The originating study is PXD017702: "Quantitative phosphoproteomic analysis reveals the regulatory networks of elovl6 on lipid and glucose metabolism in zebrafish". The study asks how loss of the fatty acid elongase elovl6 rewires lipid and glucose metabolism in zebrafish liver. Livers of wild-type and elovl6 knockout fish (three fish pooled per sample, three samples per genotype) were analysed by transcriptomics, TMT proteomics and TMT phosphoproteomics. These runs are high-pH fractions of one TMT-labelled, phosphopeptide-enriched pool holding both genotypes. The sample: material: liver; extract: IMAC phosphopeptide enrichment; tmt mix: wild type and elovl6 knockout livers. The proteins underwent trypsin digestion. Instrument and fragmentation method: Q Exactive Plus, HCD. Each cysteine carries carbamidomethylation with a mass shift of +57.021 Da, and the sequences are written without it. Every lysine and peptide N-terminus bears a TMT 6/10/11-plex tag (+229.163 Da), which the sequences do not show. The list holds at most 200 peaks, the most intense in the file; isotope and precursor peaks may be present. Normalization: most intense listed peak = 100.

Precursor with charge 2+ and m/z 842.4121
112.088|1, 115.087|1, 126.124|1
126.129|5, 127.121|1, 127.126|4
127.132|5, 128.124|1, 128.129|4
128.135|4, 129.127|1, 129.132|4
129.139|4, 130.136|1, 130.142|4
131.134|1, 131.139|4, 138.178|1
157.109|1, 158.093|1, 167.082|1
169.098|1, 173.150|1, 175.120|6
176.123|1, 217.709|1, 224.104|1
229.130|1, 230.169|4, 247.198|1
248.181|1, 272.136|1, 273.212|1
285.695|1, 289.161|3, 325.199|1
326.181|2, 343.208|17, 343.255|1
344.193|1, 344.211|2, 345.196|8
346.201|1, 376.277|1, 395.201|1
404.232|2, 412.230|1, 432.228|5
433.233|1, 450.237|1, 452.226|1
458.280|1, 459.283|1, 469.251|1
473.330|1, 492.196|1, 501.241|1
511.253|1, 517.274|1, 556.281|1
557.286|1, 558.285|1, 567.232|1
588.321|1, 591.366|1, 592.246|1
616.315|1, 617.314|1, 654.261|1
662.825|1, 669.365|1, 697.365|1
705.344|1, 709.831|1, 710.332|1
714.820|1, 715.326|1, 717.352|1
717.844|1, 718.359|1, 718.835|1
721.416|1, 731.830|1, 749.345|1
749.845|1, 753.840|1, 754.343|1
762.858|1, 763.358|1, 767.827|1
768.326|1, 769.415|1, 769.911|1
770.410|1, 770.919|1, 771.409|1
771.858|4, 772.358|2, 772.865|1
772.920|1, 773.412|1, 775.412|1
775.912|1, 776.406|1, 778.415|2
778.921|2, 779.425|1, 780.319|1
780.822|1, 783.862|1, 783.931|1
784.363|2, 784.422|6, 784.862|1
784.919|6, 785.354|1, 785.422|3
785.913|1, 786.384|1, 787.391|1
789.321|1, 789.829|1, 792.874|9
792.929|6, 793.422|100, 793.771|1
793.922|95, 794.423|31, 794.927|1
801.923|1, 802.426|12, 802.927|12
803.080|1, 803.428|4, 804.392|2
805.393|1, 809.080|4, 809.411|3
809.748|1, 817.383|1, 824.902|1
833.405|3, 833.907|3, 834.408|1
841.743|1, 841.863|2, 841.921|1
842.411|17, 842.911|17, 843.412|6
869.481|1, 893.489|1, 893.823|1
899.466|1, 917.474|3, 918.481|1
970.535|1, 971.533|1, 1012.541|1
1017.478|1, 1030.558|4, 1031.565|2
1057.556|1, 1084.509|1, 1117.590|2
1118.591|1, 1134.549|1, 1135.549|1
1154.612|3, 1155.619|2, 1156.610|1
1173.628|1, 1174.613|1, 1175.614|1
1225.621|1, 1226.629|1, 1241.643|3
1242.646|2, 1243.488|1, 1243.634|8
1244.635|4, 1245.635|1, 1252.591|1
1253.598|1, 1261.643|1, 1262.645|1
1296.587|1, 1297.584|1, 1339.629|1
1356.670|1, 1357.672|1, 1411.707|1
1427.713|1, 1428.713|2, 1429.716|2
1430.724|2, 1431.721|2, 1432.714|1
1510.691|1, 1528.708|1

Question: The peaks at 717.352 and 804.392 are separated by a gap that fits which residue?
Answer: The spacing comes out at 87.040. That corresponds to serine (S), residue mass 87.032.

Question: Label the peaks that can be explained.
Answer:
793.42: prec-H3PO4 2+
793.92: prec-H3PO4 2+ isotope
794.42: prec-H3PO4 2+ 2nd isotope
842.91: prec 2+ isotope
842.41: prec 2+
343.21: y3
1243.63: b11-H3PO4
345.20: b1
843.41: prec 2+ 2nd isotope
175.12: y1
432.23: b2
127.13: tag reporter
126.13: tag reporter
127.13: tag reporter
230.17: whole tag
128.13: tag reporter
129.13: tag reporter
129.14: tag reporter
1244.64: b11-H3PO4 isotope
1030.56: b8
130.14: tag reporter
128.14: tag reporter
131.14: tag reporter
1154.61: y12-H3PO4
833.91: prec-H2O 2+ isotope
1241.64: y13-H3PO4
833.41: prec-H2O 2+
917.47: b7
344.21: y3 isotope
1242.65: y13-H3PO4 isotope
1155.62: y12-H3PO4 isotope
804.39: b6
404.23: a2
326.18: y3-NH3
1117.59: b9
1031.57: b8 isotope
469.25: y5-H3PO4
717.35: b5
556.28: y6-H3PO4
669.37: y7-H3PO4
325.20: y3-H2O
794.93: prec-H3PO4 2+ 3rd isotope
346.20: b1 isotope
918.48: b7 isotope
1118.59: b9 isotope
616.32: b4
112.09: imm R-NH3
654.26: y6
1245.64: b11-H3PO4 2nd isotope
126.12: tag reporter
869.48: y9-H3PO4
899.47: b7-H2O
130.14: tag reporter
492.20: y4-H2O
834.41: prec-H2O 2+ 2nd isotope
433.23: b2 isotope
805.39: b6 isotope
1252.59: y12
128.12: tag reporter
1174.61: b10
129.13: tag reporter
1057.56: y11-H3PO4
557.29: y6-H3PO4 isotope
169.10: int. PA
412.23: y4-H3PO4
176.12: y1 isotope
131.13: tag reporter
1253.60: y12 isotope
127.12: tag reporter
157.11: y1-H2O
1175.61: b10 isotope
970.54: y10-H3PO4
229.13: y2-NH3
786.38: b6-H2O
158.09: y1-NH3
718.36: b5 isotope
1012.54: b8-H2O
971.53: y10-H3PO4 isotope
567.23: y5
558.29: y6-H3PO4 2nd isotope
1339.63: y13
617.31: b4 isotope
588.32: a4

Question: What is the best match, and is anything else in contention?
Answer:
  DSPSTSLLSGS[Phospho]PAR (high, 99%)

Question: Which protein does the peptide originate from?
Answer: PHD finger protein 12 (phf12b, A0A2R8RZL6), residues 590 to 603.

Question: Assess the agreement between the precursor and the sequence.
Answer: We calculate m/z 842.4112, so the error is +1.0 ppm.

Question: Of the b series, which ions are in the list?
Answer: b1, b2, b4, b5, b6, b7, b8, b9 and b10.

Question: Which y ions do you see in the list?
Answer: y1, y3, y5, y6, y12 and y13.